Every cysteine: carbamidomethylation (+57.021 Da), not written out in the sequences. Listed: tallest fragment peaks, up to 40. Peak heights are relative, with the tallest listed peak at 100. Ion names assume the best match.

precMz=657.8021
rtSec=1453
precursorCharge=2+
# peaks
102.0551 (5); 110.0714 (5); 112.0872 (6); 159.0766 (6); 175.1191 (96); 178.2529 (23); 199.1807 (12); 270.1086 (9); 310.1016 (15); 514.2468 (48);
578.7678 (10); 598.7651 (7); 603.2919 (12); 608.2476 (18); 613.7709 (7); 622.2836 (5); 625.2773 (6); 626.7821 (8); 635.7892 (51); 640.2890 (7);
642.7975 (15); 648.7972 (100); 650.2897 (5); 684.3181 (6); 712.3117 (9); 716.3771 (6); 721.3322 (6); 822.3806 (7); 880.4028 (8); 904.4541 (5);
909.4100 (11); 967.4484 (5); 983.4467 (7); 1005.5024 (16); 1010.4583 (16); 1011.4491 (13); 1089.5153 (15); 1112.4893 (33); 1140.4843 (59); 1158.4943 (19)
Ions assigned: imm E (102.0551) | imm R-NH3 (112.0872) | b2 (159.0766) | y1 (175.1191) | b3 (310.1016) | y10++ (578.7678) | y5 (603.2919) | y11-NH3++ (613.7709) | y11++ (622.2836) | precursor-H2O++ (648.7972) | a7 (684.3181) | b7 (712.3117) | y6 (716.3771) | b9 (880.4028) | y8 (904.4541) | a10 (983.4467) | y9 (1005.5024) | b10 (1011.4491) | a11 (1112.4893) | b11 (1140.4843)
Candidate sequences:
1. ASETSTIPAMER plus a sodium ion in place of a proton (+21.982 Da), site not determined, highly likely, 90%
Protein match: Acyl-CoA dehydrogenase family member 10 (ACAD10, Q6JQN1); Taxon: Homo sapiens; Neutral mass: 1313.590 Da

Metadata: The sample was prepared from Homo sapiens. Conditions of this sample: material: cell lysate affinity pull-down; extract: anti-HA pull-down. The peptides come from proteins digested with trypsin. The measurements used Orbitrap Fusion Lumos as the mass spectrometer and HCD for fragmentation.